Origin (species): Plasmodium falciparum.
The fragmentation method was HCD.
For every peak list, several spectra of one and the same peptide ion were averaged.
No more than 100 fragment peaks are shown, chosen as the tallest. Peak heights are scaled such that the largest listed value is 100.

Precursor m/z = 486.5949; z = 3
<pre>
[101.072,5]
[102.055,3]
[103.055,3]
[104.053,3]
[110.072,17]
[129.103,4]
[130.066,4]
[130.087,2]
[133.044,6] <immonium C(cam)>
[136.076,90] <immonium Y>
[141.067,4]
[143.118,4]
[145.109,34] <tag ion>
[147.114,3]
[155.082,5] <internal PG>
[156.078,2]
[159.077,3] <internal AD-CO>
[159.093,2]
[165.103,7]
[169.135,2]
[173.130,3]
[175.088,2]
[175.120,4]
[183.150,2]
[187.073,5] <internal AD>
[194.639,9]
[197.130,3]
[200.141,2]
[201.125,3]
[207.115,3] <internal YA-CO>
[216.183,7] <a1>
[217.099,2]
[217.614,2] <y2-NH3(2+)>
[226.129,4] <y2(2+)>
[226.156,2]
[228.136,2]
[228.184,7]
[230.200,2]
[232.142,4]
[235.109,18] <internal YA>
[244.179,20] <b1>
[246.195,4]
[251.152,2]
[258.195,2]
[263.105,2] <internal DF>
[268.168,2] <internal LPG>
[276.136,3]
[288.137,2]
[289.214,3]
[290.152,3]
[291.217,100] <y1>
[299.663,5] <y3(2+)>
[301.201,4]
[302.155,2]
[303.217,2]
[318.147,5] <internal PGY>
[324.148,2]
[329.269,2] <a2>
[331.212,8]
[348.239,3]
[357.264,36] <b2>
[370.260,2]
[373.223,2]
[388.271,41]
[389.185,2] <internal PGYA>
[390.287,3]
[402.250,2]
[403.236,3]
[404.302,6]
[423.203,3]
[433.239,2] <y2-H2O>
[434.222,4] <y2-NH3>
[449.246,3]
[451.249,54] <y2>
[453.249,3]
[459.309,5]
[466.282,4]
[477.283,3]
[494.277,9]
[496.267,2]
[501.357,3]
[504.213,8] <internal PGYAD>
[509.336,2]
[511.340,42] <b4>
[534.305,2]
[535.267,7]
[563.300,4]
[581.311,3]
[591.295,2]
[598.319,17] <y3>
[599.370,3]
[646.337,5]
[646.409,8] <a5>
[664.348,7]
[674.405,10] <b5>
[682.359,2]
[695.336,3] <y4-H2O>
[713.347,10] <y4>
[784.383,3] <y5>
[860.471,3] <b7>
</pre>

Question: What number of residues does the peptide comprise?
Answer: The peptide has 10 residues.

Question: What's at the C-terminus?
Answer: Lysine [K].

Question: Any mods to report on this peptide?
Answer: Yes, the peptide has an iTRAQ 4-plex tag on the N-terminus, carbamidomethylation on C9 and an iTRAQ 4-plex tag on K10.

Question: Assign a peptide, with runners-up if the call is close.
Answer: [+144.1021]-VLPGYADFC[+57.0215]K[+144.1021]
Certainty: near certain
Alternative assignments: n/a